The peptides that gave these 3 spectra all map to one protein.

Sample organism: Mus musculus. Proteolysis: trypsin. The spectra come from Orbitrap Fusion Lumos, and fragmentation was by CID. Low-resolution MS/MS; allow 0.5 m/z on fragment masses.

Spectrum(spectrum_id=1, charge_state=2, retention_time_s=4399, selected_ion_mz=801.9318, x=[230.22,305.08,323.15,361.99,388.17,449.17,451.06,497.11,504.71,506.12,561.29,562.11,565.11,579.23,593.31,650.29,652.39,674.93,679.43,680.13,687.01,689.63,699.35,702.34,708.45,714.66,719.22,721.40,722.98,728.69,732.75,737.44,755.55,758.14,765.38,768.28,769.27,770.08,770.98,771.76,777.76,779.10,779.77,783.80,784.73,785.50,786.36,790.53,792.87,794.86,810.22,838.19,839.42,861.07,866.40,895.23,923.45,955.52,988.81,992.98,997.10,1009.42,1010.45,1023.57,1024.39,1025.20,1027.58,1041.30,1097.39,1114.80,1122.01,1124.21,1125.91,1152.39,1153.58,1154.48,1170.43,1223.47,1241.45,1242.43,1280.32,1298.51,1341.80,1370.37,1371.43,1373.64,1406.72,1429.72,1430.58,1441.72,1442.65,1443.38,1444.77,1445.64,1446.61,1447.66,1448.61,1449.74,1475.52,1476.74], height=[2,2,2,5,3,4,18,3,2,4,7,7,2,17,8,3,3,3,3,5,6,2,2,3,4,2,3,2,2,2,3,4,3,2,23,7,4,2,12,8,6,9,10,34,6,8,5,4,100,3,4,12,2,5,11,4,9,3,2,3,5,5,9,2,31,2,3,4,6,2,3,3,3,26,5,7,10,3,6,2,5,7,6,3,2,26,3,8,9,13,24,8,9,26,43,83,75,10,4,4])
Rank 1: [+304.2071]-GSGSSGTGEQK[+304.2071]
Est. probability: 0.99
Matched peaks: {"451.06": "y1", "579.23": "y2", "708.45": "y3", "765.38": "y4", "866.40": "y5", "923.45": "y6", "1010.45": "y7", "1097.39": "y8", "1154.48": "y9", "1241.45": "y10", "449.17": "b2", "506.12": "b3", "593.31": "b4", "838.19": "b7", "1024.39": "b9", "1152.39": "b10", "561.29": "y2-H2O", "1223.47": "y10-H2O", "719.22": "b6-H2O", "792.87": "prec-H2O²⁺", "1025.20": "b9 M+1", "1153.58": "b10 M+1", "1242.43": "y10 M+1"}

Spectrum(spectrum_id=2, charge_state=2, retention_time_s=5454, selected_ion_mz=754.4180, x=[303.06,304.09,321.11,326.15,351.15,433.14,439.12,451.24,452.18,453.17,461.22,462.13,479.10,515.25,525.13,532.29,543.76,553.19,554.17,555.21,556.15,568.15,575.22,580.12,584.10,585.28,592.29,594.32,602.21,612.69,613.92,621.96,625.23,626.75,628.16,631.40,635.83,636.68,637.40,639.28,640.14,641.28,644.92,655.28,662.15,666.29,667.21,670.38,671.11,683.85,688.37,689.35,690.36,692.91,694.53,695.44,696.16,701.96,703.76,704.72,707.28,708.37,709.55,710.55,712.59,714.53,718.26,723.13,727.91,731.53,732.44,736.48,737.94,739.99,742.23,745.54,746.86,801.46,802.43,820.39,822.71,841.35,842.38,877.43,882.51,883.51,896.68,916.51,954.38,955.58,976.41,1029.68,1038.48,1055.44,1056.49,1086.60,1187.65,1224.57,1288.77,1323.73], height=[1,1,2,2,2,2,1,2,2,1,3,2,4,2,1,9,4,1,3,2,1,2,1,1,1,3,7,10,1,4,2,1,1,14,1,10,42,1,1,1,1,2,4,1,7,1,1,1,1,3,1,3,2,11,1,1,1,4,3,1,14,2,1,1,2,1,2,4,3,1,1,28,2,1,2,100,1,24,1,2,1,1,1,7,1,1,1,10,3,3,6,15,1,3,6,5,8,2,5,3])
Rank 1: [+304.2071]-GAVVGIDLGTTNS
Est. probability: 0.99
Matched peaks: {"321.11": "y3", "479.10": "y5", "592.29": "y6", "707.28": "y7", "877.43": "y9", "976.41": "y10", "532.29": "b3", "631.40": "b4", "801.46": "b6", "916.51": "b7", "1029.68": "b8", "1086.60": "b9", "1187.65": "b10", "1288.77": "b11", "461.22": "y5-H2O", "689.35": "y7-H2O", "745.54": "prec-H2O²⁺", "708.37": "y7 M+1"}

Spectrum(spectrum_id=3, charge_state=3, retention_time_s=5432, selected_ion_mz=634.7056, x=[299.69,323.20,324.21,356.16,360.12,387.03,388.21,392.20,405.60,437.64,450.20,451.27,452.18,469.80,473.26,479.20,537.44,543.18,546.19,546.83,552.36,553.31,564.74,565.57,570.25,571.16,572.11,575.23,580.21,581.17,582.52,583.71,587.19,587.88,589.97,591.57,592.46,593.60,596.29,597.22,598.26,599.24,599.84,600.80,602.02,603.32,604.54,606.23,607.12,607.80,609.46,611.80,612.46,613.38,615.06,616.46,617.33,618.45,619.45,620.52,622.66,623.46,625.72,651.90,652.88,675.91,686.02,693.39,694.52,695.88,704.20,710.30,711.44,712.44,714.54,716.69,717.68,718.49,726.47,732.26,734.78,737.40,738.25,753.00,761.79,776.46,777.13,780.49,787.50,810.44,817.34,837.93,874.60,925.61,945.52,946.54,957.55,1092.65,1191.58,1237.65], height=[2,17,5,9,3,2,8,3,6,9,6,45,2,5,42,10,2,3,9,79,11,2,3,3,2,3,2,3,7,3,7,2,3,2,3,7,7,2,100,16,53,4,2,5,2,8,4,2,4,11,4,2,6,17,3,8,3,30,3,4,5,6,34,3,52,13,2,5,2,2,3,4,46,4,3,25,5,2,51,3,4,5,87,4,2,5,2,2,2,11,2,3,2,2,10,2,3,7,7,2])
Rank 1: [+304.2071]-SPSQIGAFVLM[+15.9949]K[+304.2071]
Est. probability: 0.99
Matched peaks: {"451.27": "y1", "598.26": "y2", "711.44": "y3", "356.16": "y3²⁺", "810.44": "y4", "957.55": "y5", "479.20": "y5²⁺", "599.84": "y8²⁺", "392.20": "b1", "817.34": "b5", "437.64": "b6²⁺", "945.52": "b7", "473.26": "b7²⁺", "1092.65": "b8", "546.83": "b8²⁺", "1191.58": "b9", "596.29": "b9²⁺", "652.88": "b10²⁺", "726.47": "b11²⁺", "693.39": "y3-H2O", "452.18": "y1 M+1", "599.24": "y2 M+1", "694.52": "y3-H2O M+1", "712.44": "y3 M+1", "946.54": "b7 M+1"}

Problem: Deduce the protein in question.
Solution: Stress-70 protein, mitochondrial (Hspa9, P38647).

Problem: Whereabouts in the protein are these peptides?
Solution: GAVVGIDLGTTNS (53-65), SPSQIGAFVLMK (162-173), GSGSSGTGEQK (661-671).

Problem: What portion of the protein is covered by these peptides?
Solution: Of the 679 residues in the protein, the peptides cover 36, or 5%.